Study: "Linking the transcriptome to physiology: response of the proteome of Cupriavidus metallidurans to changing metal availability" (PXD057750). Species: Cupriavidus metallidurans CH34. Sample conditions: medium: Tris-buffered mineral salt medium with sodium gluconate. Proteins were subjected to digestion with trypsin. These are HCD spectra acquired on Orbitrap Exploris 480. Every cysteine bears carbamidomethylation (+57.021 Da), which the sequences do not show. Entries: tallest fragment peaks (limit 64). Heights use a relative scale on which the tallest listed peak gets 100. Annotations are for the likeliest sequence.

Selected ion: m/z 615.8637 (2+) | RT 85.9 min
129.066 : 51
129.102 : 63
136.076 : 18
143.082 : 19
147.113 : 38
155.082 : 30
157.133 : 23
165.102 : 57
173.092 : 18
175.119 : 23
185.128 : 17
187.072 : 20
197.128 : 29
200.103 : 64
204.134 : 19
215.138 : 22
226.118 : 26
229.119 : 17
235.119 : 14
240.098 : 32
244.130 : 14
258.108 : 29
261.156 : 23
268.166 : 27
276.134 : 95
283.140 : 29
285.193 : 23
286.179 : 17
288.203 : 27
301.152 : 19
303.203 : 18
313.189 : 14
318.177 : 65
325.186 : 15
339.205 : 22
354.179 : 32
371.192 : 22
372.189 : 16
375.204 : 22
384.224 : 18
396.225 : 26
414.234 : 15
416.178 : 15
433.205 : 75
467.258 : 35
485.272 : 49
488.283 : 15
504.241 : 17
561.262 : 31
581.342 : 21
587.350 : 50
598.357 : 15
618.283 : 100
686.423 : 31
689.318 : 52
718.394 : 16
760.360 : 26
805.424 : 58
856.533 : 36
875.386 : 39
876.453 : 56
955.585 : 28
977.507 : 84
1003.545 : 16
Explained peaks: y1 at 147.113; y2 at 204.134; y3 at 303.203; y7 at 587.350; y8 at 686.423; y10 at 856.533; y11 at 955.585; b2 at 276.134; b3 at 375.204; y1-18 at 129.102; y3-18 at 285.193; y3-17 at 286.179
Interpretation: FQVAVVGGGIVGK, confident
PTMs: none
Formula: C57H95N15O15
Calculated monoisotopic mass: 1229.7132 Da
Precursor mass error: -0.3 ppm
Intensity explained: 21%
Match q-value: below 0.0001
From protein: Ubiquinone biosynthesis hydroxylase, UbiH/UbiF/VisC/COQ6 family (Rmet_3191, Q1LIG3)
Position in protein: 63-75
Likely also present: AAITASMVAELR (2+, m/z 616.84): b2 at 143.082; y1 at 175.119; y2 at 288.203; y4 at 488.283; y6 at 718.394; y7 at 805.424; y9 at 977.507